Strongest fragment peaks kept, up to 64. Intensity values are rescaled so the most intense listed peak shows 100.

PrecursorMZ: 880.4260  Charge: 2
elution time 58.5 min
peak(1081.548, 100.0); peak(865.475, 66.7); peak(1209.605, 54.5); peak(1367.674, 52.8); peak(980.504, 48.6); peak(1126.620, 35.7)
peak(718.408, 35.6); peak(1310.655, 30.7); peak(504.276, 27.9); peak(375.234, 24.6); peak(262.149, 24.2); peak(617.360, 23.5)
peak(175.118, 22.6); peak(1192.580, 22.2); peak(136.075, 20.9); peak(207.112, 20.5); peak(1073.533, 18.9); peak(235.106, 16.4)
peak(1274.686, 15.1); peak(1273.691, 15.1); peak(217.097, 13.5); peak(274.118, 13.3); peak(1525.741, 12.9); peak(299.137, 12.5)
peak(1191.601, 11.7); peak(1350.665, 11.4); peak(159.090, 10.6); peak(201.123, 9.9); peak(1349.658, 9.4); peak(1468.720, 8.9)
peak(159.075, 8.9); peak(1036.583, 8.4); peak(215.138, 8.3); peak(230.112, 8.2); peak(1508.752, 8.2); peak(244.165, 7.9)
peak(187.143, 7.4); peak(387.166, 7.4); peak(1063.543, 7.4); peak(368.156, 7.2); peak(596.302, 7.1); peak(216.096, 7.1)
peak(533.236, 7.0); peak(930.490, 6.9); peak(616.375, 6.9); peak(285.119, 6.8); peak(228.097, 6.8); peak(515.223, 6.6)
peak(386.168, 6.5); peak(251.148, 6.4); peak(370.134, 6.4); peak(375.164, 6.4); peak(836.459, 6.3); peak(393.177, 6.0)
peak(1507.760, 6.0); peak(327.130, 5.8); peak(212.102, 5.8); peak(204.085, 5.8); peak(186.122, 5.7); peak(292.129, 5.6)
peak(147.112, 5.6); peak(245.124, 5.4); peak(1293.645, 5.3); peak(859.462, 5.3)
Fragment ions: {"y1": 175.118, "internal TL-CO": 187.143, "internal IS": 201.123, "a2": 207.112, "internal TL": 215.138, "b2-H2O": 217.097, "b2": 235.106, "y2-NH3": 245.124, "y2": 262.149, "b3-H2O": 274.118, "b3": 292.129, "y3": 375.234, "y4": 504.276, "y5": 617.360, "y6": 718.408, "y7": 865.475, "y8": 980.504, "y9-H2O": 1063.543, "y9": 1081.548, "y13": 1468.720, "y14-H2O": 1507.760, "y14-H2O iso1": 1508.752, "y14": 1525.741}
Suggested sequence: FSGSGSRTDFTLEISR 90%
Mods: none; Monoisotopic mass: 1758.8537 Da; Share of listed intensity explained: 51%; Backbone bonds with an ion: 11 of 15; Precursor neutral mass: 1758.837 Da; Order not shown by the fragments: F1-S2, S4-R7

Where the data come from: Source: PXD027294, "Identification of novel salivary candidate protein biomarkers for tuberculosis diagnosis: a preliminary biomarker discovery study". The sample analysed here came from Homo sapiens. Conditions of this sample: material: saliva. Proteolysis: trypsin. Instrument used: Q Exactive. Fragmentation used: HCD.